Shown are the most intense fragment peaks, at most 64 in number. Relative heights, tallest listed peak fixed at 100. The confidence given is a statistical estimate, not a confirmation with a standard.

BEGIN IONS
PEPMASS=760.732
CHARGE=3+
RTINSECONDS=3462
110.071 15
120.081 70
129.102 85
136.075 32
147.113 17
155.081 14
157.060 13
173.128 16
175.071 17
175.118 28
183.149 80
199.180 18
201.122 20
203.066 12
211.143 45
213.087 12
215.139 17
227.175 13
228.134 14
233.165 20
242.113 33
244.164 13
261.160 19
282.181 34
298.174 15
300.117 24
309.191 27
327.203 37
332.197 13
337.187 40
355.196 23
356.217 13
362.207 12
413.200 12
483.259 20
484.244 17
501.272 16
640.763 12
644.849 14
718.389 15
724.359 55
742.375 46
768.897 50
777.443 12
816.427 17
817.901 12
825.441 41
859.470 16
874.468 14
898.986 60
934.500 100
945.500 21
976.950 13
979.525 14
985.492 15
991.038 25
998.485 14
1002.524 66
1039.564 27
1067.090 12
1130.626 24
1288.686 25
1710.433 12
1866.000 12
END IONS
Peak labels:
mz,ion
175.12,y1
874.47,y7
945.50,y8
1002.52,y9
1130.63,y10
1288.69,y12
644.85,y12++
718.39,y13++
768.90,y14++
825.44,y15++
898.99,y16++
934.50,y17++
991.04,y18++
1039.56,y19++
203.07,b2
300.12,b3
413.20,b4
484.24,b5
985.49,y9-NH3
816.43,y15-H2O++
175.07,a2
183.15,int(PL-CO)
211.14,int(PL)
213.09,int(DP)
215.14,int(IT)
228.13,int(LN)
233.17,int(FI-CO)
261.16,int(FI)
282.18,int(PLA)
332.20,int(LAF)
362.21,int(FIT)
120.08,imm. F
Best candidate: SDPLAFITFSAKGATLNLEER
Posterior probability: 99%
Modifications: none
Chemical formula: C102H162N26O33
Backbone bonds with an ion: 13 of 20
Precursor neutral mass: 2279.174 Da
Stretches of unproven order: S1-D2, S10-A11, T15-E20

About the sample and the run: Recorded for this sample: run type: standard. Fragmentation by HCD. Source: synthetic peptides.